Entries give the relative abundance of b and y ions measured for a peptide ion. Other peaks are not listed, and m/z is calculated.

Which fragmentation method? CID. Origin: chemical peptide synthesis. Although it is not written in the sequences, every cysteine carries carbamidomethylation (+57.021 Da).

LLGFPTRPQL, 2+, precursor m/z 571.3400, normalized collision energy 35
	227.175: 12.0 = b2
	260.160: 2.0 = y2
	284.197: 8.0 = b3
	356.211: 6.0 = y6^2
	357.213: 7.0 = y3
	429.745: 2.0 = y7^2
	431.265: 30.0 = b4
	441.763: 1.0 = b8^2
	458.256: 11.0 = y8^2
	505.793: 52.0 = b9^2
	513.314: 3.0 = y4
	514.798: 19.0 = y9^2
	528.318: 5.0 = b5
	614.362: 3.0 = y5
	629.366: 1.0 = b6
	711.415: 100.0 = y6
	785.467: 7.0 = b7
	858.483: 3.0 = y7
	882.520: 4.0 = b8
	915.505: 26.0 = y8
	1010.578: 4.0 = b9

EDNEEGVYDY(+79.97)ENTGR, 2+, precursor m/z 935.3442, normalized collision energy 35
	333.188: 1.0 = y3
	359.120: 1.0 = b3
	447.231: 4.0 = y4
	488.162: 4.0 = b4
	576.274: 9.0 = y5
	598.735: 6.0 = y9^2
	617.205: 3.0 = b5
	627.245: 1.0 = y10^2
	674.226: 12.0 = b6
	691.767: 6.0 = y11^2
	756.288: 20.0 = y12^2
	773.295: 8.0 = b7
	813.309: 6.0 = y13^2
	819.303: 20.0 = y6
	870.823: 13.0 = y14^2
	1051.385: 3.0 = b9
	1097.394: 100.0 = y8
	1196.462: 7.0 = y9
	1253.483: 35.0 = y10
	1294.415: 1.0 = b10
	1382.526: 8.0 = y11
	1423.457: 2.0 = b11
	1537.500: 1.0 = b12
	1638.548: 2.0 = b13

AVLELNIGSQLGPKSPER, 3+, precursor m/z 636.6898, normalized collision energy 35
	284.197: 4.0 = b3
	357.201: 4.0 = y6^2
	385.711: 16.0 = y7^2
	401.214: 2.0 = y3
	413.239: 11.0 = b4
	442.253: 4.0 = y8^2
	488.246: 3.0 = y4
	506.283: 5.0 = y9^2
	526.324: 11.0 = b5
	549.799: 20.0 = y10^2
	578.309: 100.0 = y11^2
	616.341: 5.0 = y5
	691.873: 77.0 = y13^2
	748.415: 67.0 = y14^2
	753.451: 20.0 = b7
	754.428: 6.0 = b15^2
	770.416: 3.0 = y7
	810.472: 4.0 = b8
	812.936: 59.0 = y15^2
	867.475: 1.0 = b17^2
	869.478: 95.0 = y16^2
	883.500: 1.0 = y8
	897.504: 4.0 = b9
	1025.563: 1.0 = b10
	1138.647: 3.0 = b11
	1195.668: 1.0 = b12

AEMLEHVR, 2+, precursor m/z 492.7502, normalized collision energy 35
	175.119: 7.0 = y1
	201.087: 24.0 = b2
	274.187: 12.0 = y2
	327.190: 4.0 = y5^2
	332.127: 21.0 = b3
	392.710: 100.0 = y6^2
	411.246: 31.0 = y3
	445.212: 7.0 = b4
	457.232: 13.0 = y7^2
	540.289: 55.0 = y4
	574.254: 4.0 = b5
	653.373: 50.0 = y5
	711.313: 9.0 = b6
	784.413: 48.0 = y6
	810.381: 12.0 = b7

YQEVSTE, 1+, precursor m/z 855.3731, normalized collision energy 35
	249.108: 2.0 = y2
	292.129: 21.0 = b2
	421.172: 37.0 = b3
	435.209: 10.0 = y4
	520.240: 100.0 = b4
	564.251: 21.0 = y5
	607.272: 28.0 = b5
	692.310: 4.0 = y6
	708.320: 43.0 = b6

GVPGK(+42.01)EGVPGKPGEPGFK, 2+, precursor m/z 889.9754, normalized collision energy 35
	448.255: 11.0 = y4
	481.277: 2.0 = b5
	610.320: 11.0 = b6
	649.841: 2.0 = y13^2
	667.341: 2.0 = b7
	731.372: 14.0 = y7
	766.409: 16.0 = b8
	811.930: 100.0 = y16^2
	859.467: 3.0 = y8
	861.465: 6.0 = y17^2
	863.462: 2.0 = b9
	916.489: 1.0 = y9
	1013.541: 47.0 = y10
	1048.579: 3.0 = b11
	1112.610: 2.0 = y11
	1169.631: 8.0 = y12
	1298.674: 4.0 = y13
	1331.695: 8.0 = b14

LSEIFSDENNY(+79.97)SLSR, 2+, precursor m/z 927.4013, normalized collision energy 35
	330.166: 18.0 = b3
	375.235: 14.0 = y3
	443.250: 15.0 = b4
	462.267: 26.0 = y4
	467.195: 4.0 = y7^2
	531.716: 4.0 = y8^2
	590.318: 24.0 = b5
	632.746: 11.0 = y10^2
	677.350: 7.0 = b6
	705.297: 30.0 = y5
	706.280: 23.0 = y11^2
	762.822: 40.0 = y12^2
	792.377: 30.0 = b7
	819.340: 27.0 = y6
	827.343: 26.0 = y13^2
	870.859: 42.0 = y14^2
	921.420: 2.0 = b8
	933.383: 9.0 = y7
	1035.463: 16.0 = b9
	1062.425: 33.0 = y8
	1149.506: 15.0 = b10
	1177.452: 48.0 = y9
	1264.484: 100.0 = y10
	1392.536: 27.0 = b11
	1411.553: 88.0 = y11
	1479.568: 5.0 = b12
	1524.637: 14.0 = y12
	1592.652: 11.0 = b13
	1653.679: 6.0 = y13
	1679.684: 15.0 = b14

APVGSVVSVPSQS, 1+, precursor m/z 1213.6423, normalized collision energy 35
	412.219: 3.1 = b5
	418.193: 6.2 = y4
	511.287: 12.5 = b6
	517.262: 3.1 = y5
	604.294: 1.6 = y6
	610.356: 18.8 = b7
	697.388: 14.1 = b8
	703.362: 4.7 = y7
	796.456: 100.0 = b9
	802.430: 1.6 = y8
	893.509: 1.6 = b10
	946.484: 3.1 = y10
	1108.600: 23.4 = b12

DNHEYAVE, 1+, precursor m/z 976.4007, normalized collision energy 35
	367.136: 1.0 = b3
	496.179: 13.0 = b4
	659.242: 19.0 = b5
	730.279: 45.0 = b6
	747.331: 10.0 = y6
	829.348: 100.0 = b7
	861.374: 7.0 = y7

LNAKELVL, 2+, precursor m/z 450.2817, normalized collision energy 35
	132.102: 14.0 = y1
	228.134: 17.0 = b2
	231.170: 8.0 = y2
	299.171: 5.0 = b3
	335.200: 1.0 = b6^2
	344.254: 2.0 = y3
	384.734: 37.0 = b7^2
	393.740: 1.0 = y7^2
	427.266: 10.0 = b4
	473.297: 1.0 = y4
	556.309: 2.0 = b5
	601.392: 7.0 = y5
	669.393: 18.0 = b6
	672.429: 33.0 = y6
	768.461: 100.0 = b7
	786.472: 5.0 = y7

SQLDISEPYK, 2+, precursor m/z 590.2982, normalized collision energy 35
	216.098: 42.0 = b2
	310.176: 2.0 = y2
	312.155: 2.0 = y5^2
	329.182: 21.0 = b3
	407.229: 30.0 = y3
	426.211: 8.0 = y7^2
	444.209: 18.0 = b4
	482.753: 2.0 = y8^2
	536.271: 23.0 = y4
	546.782: 7.0 = y9^2
	557.293: 26.0 = b5
	623.304: 48.0 = y5
	644.325: 10.0 = b6
	736.388: 20.0 = y6
	773.368: 14.0 = b7
	851.415: 65.0 = y7
	870.420: 2.0 = b8
	964.499: 100.0 = y8
	1033.484: 8.0 = b9